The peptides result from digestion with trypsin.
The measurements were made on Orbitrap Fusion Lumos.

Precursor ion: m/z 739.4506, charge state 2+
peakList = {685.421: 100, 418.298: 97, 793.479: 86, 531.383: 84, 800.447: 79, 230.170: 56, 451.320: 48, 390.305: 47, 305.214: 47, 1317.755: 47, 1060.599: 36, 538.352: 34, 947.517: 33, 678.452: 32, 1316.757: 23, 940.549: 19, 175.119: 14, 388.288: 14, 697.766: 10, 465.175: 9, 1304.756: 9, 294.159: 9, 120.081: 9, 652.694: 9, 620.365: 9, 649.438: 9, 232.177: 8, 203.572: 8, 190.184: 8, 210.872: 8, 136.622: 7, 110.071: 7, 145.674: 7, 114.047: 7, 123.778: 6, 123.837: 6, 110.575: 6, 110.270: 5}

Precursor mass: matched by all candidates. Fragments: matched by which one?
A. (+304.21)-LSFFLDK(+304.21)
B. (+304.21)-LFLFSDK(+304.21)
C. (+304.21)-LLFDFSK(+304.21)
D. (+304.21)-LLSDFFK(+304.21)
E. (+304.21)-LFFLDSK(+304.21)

C.

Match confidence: secure, 99%
Interpreted peaks: 120.081 immonium F | 305.214 tag ion | 390.305 a1 | 418.298 b1 | 451.320 y1 | 531.383 b2 | 538.352 y2 | 678.452 b3 | 685.421 y3 | 793.479 b4 | 800.447 y4 | 940.549 b5 | 947.517 y5 | 1060.599 y6